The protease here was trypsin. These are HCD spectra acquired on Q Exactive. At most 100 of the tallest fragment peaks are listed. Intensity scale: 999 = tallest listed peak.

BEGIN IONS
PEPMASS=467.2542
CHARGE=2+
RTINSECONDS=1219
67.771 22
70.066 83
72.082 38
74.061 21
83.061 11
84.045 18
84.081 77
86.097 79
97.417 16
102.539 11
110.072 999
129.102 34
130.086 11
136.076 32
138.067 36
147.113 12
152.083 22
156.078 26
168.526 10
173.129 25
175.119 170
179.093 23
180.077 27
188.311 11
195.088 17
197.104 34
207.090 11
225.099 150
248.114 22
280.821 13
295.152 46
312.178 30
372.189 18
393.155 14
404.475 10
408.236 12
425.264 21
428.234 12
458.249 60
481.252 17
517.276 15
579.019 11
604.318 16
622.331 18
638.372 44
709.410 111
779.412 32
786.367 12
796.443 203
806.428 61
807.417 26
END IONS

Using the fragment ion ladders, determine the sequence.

Since the precursor at m/z 467.2542 has charge 2+, its neutral mass is 932.494 Da.

y ladder (C-terminus first), start = water + proton (19.018):
y1 175.119: +156.101 = R
y2 312.178: +137.059 = H
y3 425.264: +113.086 = L/I
y5 638.372: +213.108 = a gap that fits G + R, or N + V (order open)
y6 709.410: +71.038 = A
y7 796.443: +87.033 = S
Interval from the last y ion to the full peptide (MH+): 137.06 = H

b series, reading in from the N-terminus, initial value a proton (1.007):
b2 225.099: +224.092 = a gap that fits H + S (order open)
b ion 622.331: +397.232 = a gap, not read here
Step from the final b ion to the whole peptide (MH+ - H2O): 293.16 = a gap that fits H + R (order open)

Reading, N- to C-terminus: HSA[213.108 Da]LHR (unresolved stretches are given as masses). Read L as L or I.

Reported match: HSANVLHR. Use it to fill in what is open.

The gap of 213.108 is NV, calculated 213.111.
Whole peptide: calculated 932.494 Da, measured 932.494.

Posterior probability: 0.99
Identified fragments:
V immonium: 72.082
L/I immonium: 86.097
H immonium: 110.072
y1: 175.119
a2: 197.104
b2-H2O: 207.090
b2: 225.099
y2-NH3: 295.152
y2: 312.178
internal SANV: 372.189
b4-NH3: 393.155
y3-NH3: 408.236
y3: 425.264
parent-H2O++: 458.249
b6-H2O: 604.318
b6: 622.331
y5: 638.372
y6: 709.410
y7-NH3: 779.412
y7: 796.443